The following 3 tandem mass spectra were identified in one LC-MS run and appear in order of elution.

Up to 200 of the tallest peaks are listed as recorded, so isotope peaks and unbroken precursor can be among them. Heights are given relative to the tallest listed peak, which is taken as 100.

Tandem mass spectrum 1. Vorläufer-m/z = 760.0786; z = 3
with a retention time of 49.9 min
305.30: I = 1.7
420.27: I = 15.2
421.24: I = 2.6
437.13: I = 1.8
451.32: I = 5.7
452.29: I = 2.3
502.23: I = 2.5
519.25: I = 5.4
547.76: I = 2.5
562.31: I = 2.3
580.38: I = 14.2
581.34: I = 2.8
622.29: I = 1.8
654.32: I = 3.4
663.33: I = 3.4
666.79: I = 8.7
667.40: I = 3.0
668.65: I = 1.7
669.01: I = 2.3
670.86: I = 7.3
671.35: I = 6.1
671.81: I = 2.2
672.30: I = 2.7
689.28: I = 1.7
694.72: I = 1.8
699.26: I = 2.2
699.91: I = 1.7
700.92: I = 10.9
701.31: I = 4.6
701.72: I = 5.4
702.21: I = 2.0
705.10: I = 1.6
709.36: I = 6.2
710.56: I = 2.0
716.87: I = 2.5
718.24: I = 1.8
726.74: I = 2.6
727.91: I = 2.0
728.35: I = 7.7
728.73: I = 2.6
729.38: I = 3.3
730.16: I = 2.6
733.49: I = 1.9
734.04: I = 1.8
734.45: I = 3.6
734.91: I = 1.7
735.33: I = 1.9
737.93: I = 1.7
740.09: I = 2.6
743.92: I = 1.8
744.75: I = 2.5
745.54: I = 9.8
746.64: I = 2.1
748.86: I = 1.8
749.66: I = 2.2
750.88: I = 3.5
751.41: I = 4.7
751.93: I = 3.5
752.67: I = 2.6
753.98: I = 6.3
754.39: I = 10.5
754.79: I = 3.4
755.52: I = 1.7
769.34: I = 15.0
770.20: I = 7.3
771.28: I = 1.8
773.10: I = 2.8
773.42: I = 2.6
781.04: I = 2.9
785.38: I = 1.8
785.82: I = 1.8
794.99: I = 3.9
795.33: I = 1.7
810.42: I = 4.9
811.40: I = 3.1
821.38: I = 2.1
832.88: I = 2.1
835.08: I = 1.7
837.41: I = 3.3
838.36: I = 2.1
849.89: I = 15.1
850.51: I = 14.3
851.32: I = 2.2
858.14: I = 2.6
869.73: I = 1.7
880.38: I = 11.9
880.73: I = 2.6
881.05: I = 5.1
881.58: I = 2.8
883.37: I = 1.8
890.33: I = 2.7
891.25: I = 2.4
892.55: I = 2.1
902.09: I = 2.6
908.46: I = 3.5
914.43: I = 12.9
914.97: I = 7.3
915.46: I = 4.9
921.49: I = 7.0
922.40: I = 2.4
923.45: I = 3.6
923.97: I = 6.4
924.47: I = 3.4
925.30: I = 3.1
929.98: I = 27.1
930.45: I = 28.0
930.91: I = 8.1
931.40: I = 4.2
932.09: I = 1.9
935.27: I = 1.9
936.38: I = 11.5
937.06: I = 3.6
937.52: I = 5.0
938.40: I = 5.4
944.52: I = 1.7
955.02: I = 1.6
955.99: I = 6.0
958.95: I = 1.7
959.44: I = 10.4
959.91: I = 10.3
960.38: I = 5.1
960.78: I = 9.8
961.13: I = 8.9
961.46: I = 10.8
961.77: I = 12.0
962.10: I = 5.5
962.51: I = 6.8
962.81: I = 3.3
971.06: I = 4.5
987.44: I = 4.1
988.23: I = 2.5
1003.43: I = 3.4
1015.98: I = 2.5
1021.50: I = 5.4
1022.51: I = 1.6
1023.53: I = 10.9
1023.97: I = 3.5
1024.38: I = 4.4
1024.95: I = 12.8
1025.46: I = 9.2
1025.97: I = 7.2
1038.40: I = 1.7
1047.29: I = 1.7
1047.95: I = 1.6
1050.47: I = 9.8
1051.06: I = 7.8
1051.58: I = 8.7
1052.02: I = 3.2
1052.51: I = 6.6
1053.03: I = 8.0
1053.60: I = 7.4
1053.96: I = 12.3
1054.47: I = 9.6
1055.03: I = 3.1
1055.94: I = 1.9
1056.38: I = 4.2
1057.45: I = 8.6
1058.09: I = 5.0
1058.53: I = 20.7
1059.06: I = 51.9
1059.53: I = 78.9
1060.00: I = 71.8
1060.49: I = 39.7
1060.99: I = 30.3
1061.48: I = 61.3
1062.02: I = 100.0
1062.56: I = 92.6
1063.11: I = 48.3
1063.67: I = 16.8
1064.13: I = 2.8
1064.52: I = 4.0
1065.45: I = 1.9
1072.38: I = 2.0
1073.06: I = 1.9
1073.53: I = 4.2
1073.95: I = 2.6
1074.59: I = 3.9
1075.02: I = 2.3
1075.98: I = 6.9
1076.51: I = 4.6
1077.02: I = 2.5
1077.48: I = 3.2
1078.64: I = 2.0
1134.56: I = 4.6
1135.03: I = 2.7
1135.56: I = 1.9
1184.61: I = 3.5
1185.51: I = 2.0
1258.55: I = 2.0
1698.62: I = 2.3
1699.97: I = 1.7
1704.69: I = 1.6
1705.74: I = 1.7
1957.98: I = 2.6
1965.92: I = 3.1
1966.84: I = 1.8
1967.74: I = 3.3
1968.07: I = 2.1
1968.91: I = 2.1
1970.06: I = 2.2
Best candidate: [+304.2071]-DVSQSSIYRQTEEK[+304.2071] [probable]
Modifications: a TMTpro tag on the N-terminus and a TMTpro tag on K14
Theoretical neutral mass: 2277.2098 Da
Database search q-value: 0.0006
Fragment assignments: 451.32 [y(1)], 580.38 [y(2)], 709.36 [y(3)], 810.42 [y(4)], 938.40 [y(5)], 773.10 [y(10)++], 930.45 [y(13)++], 420.27 [b(1)], 519.25 [b(2)], 734.45 [b(4)], 821.38 [b(5)], 908.46 [b(6)], 1021.50 [b(7)], 1184.61 [b(8)], 849.89 [b(12)++], 914.43 [b(13)++], 880.38 [y(12)++ or a(6)], 754.39 [prec-H2O+++], 421.24 [b(1) 13C], 452.29 [y(1) 13C], 581.34 [y(2) 13C], 710.56 [y(3) 13C], 811.40 [y(4) 13C], 1022.51 [b(7) 13C], 1185.51 [b(8) 13C]

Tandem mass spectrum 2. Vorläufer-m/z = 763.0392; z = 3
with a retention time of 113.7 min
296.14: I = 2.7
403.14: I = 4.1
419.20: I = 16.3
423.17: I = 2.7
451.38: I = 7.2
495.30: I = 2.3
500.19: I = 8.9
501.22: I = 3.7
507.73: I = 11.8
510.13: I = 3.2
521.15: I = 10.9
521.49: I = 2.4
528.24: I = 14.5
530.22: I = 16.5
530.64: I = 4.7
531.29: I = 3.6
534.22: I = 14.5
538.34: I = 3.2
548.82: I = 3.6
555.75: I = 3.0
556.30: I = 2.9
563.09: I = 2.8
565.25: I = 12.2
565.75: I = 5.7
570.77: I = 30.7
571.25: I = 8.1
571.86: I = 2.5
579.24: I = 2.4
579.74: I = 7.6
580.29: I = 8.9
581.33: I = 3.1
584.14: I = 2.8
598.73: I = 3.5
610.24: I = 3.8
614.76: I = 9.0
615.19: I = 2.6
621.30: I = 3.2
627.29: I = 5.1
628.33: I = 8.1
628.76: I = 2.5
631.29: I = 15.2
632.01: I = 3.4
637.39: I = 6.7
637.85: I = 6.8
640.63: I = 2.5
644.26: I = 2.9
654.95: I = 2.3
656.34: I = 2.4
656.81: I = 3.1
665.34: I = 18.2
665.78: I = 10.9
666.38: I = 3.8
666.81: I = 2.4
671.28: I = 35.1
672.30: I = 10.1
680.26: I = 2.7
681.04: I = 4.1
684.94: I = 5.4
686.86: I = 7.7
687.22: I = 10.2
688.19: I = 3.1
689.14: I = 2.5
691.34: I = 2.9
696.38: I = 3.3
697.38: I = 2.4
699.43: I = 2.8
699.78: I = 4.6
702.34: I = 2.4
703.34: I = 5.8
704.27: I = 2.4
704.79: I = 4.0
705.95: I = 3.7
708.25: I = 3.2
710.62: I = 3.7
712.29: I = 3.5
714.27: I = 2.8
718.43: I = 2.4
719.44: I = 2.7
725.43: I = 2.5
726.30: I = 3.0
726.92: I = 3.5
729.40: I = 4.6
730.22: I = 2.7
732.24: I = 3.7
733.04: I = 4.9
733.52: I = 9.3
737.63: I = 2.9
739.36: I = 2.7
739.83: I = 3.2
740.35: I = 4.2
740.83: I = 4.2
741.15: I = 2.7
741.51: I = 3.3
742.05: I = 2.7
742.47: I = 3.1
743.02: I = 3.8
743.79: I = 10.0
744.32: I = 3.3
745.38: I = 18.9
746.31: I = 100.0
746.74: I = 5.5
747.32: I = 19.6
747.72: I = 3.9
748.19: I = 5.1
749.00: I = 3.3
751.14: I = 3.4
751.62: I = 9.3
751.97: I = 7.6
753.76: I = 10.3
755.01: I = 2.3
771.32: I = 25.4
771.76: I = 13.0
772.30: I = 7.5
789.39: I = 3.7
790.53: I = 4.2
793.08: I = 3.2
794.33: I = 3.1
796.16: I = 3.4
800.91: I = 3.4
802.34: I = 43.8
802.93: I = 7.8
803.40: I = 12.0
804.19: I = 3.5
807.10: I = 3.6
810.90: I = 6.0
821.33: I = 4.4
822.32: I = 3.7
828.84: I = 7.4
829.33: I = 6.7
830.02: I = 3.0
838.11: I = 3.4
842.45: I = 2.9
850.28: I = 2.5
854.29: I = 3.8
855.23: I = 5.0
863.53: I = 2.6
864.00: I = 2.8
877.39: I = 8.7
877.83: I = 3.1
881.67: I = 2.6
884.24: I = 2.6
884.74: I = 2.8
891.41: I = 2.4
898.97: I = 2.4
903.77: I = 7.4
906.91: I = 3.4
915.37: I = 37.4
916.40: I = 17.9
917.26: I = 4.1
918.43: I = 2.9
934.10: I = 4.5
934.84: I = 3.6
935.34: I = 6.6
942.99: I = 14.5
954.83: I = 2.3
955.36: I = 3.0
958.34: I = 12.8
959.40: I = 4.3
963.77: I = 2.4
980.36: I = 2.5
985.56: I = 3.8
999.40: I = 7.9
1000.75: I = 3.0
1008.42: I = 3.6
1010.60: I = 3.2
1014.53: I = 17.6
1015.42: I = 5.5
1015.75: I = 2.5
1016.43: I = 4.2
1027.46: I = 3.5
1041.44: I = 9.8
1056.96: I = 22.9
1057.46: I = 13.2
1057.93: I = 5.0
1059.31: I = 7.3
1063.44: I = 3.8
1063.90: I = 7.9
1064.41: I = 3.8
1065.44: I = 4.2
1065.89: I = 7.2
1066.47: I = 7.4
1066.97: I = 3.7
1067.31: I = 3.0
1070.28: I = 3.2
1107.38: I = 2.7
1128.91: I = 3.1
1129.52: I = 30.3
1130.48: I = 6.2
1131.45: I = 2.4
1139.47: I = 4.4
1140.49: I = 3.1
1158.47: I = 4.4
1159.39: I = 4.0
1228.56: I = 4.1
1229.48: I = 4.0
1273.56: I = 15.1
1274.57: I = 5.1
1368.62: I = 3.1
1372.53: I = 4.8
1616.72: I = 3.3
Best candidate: [+304.2071]-NPDDPDTVDVIMHMLDR [confident]
Modifications: a TMTpro tag on the N-terminus
Theoretical neutral mass: 2286.0945 Da
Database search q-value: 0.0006
Fragment assignments: 403.14 [y(3)], 534.22 [y(4)], 671.28 [y(5)], 802.34 [y(6)], 915.37 [y(7)], 1014.53 [y(8)], 507.73 [y(8)++], 1129.52 [y(9)], 565.25 [y(9)++], 1228.56 [y(10)], 614.76 [y(10)++], 665.34 [y(11)++], 771.32 [y(13)++], 419.20 [b(1)], 631.29 [b(3)], 746.31 [b(4)], 958.34 [b(6)], 530.22 [b(7)++], 1158.47 [b(8)], 1273.56 [b(9)], 1372.53 [b(10)], 687.22 [b(10)++], 743.79 [b(11)++], 1616.72 [b(12)], 942.99 [b(14)++], 1056.96 [b(16)++], 1041.44 [b(7)-H2O], 570.77 [b(8)-H2O++], 628.33 [b(9)-H2O++], 877.39 [b(13)++ or y(15)-H2O++], 672.30 [y(5) 13C], 916.40 [y(7) 13C], 959.40 [b(6) 13C], 1015.42 [y(8) 13C], 1130.48 [y(9) 13C], 1159.39 [b(8) 13C], 1274.57 [b(9) 13C]

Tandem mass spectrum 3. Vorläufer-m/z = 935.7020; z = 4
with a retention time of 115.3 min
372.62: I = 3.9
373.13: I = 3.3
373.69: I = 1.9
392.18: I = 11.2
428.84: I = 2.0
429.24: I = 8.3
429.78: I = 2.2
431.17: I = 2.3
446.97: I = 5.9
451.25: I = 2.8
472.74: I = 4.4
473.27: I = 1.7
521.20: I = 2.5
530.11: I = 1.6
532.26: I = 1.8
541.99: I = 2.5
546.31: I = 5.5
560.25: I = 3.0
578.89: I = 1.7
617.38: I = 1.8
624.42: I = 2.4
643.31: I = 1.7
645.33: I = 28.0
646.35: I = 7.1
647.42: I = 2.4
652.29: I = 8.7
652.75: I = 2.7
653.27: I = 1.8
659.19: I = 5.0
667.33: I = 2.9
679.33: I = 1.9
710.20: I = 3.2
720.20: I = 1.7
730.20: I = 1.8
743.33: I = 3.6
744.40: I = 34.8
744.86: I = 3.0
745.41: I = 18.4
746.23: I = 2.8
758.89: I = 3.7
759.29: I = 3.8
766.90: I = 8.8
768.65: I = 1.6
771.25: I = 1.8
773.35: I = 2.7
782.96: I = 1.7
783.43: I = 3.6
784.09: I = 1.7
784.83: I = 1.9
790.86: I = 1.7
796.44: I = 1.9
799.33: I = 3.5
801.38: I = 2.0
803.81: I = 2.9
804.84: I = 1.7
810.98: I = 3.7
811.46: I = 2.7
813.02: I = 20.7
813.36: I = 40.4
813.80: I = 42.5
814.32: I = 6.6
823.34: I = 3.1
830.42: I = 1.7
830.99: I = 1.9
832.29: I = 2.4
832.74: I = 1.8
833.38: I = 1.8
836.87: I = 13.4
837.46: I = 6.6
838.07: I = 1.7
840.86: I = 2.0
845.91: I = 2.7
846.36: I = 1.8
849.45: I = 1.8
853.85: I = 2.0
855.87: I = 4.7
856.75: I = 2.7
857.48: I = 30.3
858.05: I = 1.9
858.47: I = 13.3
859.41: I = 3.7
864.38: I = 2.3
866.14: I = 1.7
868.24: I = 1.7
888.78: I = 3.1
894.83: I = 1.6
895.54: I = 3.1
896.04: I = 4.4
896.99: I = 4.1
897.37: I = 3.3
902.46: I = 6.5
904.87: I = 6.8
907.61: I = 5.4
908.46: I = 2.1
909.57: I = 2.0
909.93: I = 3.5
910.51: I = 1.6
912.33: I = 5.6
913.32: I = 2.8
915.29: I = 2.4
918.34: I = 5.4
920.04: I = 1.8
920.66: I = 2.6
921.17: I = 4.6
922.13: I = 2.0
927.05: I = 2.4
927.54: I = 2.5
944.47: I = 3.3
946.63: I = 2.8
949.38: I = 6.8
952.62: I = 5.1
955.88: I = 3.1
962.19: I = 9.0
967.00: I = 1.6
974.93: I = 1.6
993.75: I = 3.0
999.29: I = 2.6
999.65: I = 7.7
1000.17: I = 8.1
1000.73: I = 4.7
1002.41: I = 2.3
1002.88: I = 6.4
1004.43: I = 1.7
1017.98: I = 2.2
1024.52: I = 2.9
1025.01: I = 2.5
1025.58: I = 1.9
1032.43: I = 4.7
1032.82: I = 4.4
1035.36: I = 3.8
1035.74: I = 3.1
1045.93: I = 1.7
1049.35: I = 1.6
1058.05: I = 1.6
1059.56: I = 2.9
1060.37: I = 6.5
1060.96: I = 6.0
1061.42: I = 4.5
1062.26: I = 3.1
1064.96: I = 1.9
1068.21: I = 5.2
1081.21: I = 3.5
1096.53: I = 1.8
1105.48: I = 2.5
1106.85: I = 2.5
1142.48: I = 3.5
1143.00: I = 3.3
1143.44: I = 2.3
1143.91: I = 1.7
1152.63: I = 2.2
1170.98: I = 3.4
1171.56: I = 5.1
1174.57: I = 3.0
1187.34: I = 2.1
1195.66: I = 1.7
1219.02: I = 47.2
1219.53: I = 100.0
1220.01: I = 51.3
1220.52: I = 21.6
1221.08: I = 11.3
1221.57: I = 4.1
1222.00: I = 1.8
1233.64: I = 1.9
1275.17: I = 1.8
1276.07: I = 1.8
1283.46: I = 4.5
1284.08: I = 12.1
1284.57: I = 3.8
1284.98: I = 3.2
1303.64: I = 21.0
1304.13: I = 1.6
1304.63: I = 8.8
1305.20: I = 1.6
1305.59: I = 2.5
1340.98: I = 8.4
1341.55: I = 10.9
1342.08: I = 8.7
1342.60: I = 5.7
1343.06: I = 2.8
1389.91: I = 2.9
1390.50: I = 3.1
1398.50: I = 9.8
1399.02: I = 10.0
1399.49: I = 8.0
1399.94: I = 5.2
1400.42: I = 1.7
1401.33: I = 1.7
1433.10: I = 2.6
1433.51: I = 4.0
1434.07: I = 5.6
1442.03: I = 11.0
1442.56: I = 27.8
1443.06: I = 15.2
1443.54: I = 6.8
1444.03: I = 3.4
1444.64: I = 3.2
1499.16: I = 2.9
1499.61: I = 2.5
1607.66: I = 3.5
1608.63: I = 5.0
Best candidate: [+304.2071]-SPGVVISDDEPGYDLDLFC[+57.0215]IPNHYAEDLER [confident]
Modifications: a TMTpro tag on the N-terminus and carbamidomethylation on C19
Theoretical neutral mass: 3738.7684 Da
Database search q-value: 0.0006
Species: Macaca mulatta
Fragment assignments: 1032.43 [y(8)], 1219.53 [y(20)++], 813.36 [y(20)+++], 1284.08 [y(21)++], 1341.55 [y(22)++], 1399.02 [y(23)++], 1442.56 [y(24)++], 392.18 [b(1)], 546.31 [b(3)], 645.33 [b(4)], 744.40 [b(5)], 857.48 [b(6)], 429.24 [b(6)++], 944.47 [b(7)], 1059.56 [b(8)], 1174.57 [b(9)], 1303.64 [b(10)], 652.29 [b(10)++], 646.35 [b(4) 13C]

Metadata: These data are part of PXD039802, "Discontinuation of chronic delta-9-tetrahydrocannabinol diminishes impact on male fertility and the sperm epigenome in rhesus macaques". The sample was prepared from Macaca mulatta. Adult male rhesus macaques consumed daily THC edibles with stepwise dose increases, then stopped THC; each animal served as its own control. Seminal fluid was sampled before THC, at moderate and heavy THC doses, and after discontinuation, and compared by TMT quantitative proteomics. The sample: run type: fraction series; material: seminal fluid; mixed conditions: pre-THC, moderate THC, heavy THC and post-discontinuation samples plus pooled reference. Proteins were proteolysed with trypsin. Data acquired on Orbitrap Fusion. Fragment m/z values are accurate only to about 0.5.